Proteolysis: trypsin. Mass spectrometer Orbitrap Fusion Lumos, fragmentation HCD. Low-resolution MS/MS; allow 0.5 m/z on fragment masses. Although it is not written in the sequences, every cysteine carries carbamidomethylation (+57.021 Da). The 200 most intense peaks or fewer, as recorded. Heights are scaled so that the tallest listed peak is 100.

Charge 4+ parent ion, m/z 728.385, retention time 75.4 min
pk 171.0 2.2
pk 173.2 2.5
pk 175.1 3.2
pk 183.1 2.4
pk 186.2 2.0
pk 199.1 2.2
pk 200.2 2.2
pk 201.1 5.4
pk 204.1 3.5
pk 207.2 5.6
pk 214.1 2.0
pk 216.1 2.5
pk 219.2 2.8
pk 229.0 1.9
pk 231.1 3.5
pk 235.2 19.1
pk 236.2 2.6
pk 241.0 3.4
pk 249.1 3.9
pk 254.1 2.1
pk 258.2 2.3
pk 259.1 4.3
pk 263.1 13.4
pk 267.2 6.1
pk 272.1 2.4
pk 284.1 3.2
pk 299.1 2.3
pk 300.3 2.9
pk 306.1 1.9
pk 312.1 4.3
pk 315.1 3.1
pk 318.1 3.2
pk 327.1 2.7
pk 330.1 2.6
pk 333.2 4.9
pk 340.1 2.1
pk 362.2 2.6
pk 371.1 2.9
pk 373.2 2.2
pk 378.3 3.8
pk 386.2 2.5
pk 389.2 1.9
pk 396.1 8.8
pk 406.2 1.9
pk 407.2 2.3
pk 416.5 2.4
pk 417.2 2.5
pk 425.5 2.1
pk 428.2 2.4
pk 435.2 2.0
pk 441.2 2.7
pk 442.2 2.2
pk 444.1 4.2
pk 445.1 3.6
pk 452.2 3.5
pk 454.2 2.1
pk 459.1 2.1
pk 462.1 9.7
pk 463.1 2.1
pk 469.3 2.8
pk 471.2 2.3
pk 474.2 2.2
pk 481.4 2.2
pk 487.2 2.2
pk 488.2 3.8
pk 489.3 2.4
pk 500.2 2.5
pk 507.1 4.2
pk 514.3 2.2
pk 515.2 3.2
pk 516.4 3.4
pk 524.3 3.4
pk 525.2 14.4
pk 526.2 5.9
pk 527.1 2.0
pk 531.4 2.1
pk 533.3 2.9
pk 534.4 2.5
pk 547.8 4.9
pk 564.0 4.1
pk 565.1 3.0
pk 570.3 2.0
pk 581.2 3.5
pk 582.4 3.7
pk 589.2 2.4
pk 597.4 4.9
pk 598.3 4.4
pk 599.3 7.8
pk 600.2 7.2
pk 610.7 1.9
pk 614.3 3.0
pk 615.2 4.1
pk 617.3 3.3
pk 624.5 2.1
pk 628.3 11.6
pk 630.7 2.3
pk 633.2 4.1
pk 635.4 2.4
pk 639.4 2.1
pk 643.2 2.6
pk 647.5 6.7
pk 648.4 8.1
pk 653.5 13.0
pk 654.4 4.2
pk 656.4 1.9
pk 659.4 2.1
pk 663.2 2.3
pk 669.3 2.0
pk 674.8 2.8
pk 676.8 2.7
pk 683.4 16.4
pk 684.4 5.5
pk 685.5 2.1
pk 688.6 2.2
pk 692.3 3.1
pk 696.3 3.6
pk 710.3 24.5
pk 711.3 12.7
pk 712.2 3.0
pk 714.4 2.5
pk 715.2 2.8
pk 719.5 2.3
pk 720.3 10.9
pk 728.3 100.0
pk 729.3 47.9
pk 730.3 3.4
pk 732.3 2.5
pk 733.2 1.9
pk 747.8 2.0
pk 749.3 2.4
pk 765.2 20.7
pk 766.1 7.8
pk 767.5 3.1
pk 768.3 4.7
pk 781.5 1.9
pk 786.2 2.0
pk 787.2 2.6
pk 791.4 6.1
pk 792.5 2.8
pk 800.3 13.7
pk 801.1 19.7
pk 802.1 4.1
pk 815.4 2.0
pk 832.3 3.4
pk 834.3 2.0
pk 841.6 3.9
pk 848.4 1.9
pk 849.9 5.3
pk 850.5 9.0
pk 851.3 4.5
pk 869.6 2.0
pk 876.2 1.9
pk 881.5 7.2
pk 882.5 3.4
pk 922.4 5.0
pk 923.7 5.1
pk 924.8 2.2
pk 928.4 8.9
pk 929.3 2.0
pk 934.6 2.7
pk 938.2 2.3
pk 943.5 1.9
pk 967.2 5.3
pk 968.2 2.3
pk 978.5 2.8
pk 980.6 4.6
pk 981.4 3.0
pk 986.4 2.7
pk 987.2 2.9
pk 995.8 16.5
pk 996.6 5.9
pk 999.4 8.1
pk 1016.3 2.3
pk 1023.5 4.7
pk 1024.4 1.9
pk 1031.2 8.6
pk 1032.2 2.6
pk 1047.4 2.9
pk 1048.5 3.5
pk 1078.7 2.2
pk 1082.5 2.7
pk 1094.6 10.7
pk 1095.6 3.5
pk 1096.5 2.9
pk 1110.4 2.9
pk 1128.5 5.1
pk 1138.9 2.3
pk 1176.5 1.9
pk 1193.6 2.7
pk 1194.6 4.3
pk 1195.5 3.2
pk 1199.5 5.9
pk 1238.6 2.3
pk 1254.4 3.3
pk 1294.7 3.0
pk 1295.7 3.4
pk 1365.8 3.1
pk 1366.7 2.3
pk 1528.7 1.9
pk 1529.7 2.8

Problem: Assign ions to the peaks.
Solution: y1 +R 175.1, y4 +GPV 428.2, y5 +P 525.2, y6 +K 653.5, y7 +D 768.3, y8 +L 881.5, y9 +V 980.6, y10 +N 1094.6, y12 +TV 1294.7, y13 +A 1365.8, y14++ +Y 765.2, y15++ +A 800.3, y17++ +FV 923.7, y18++ +S 967.2, y19++ +G 995.8, y20++ +A 1031.2, b2 +YV 263.1, b3 +V 362.2, b6 +TAT 635.4, b7 +N 749.3, b10 +TAG 978.5, b13++ +SFV 656.4, b6-H2O 617.3, b7-NH3 732.3, b11-NH3 1048.5, b12-H2O 1194.6, b15-NH3 1528.7, a2 235.2, y5 13C 526.2, y6 13C 654.4, y8 13C 882.5, y9 13C 981.4, y10 13C 1095.6, y13 13C 1366.7

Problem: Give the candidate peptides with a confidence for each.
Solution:
  YVVTATNTAGSFVAYATVNVLDKPGPVR - 90%

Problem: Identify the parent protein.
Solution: Titin (TTN, Q8WZ42), residues 19201 to 19228.

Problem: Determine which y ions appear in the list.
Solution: y1, y4, y5, y6, y7, y8, y9, y10, y12, y13, y14, y15, y17, y18, y19 and y20.

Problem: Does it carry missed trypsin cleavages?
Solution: It has none.

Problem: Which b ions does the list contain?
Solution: b2, b3, b6, b7, b10 and b13.